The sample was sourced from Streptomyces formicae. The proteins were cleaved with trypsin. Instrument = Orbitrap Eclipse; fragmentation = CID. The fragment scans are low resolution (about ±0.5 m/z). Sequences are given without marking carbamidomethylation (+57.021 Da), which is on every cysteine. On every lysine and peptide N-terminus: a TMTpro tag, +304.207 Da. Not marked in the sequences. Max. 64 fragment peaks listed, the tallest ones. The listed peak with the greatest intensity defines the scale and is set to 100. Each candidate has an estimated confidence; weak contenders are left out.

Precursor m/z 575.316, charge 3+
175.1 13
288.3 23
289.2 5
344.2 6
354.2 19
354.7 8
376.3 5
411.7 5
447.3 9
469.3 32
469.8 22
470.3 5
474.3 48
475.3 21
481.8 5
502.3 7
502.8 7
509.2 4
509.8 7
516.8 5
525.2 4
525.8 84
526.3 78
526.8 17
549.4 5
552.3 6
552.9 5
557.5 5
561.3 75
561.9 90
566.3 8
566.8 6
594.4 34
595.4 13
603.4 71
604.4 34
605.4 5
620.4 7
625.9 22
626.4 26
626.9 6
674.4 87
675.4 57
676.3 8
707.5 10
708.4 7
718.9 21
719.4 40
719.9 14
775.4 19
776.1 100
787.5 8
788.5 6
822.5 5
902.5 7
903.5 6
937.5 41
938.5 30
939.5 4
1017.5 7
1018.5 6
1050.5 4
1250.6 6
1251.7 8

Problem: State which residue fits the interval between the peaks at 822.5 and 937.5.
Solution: The spacing comes out at 115.0. That corresponds to aspartate (D), residue mass 115.0.

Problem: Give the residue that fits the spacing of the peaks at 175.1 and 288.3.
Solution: The gap equals 113.2 and corresponds to leucine or isoleucine (L/I), which has a residue mass of 113.1.

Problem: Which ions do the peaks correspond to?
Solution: y1 +R 175.1; y2 +L 288.3; y3 +W 474.3; y4 +E 603.4; y5 +A 674.4; y6 +L 787.5; y7 +D 902.5; y8 +D 1017.5; y8 2+ 509.2; b1 +A 376.3; b2 +A 447.3; b3 +F 594.4; b4 +L 707.5; b4 2+ 354.2; b5 +D 822.5; b6 +D 937.5; b6 2+ 469.3; b7 +L 1050.5; b7 2+ 525.8; b8 2+ +A 561.3; b9 +E 1250.6; b9 2+ 625.9; b10 2+ +W 719.4; b11 2+ +L 775.4; b7-H2O 2+ 516.8; b8-H2O 2+ 552.3; b3 iso1 595.4; y4 iso1 604.4; b6 iso1 938.5

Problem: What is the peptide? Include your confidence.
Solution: AAFLDDLAEWLR
How sure: secure, 99%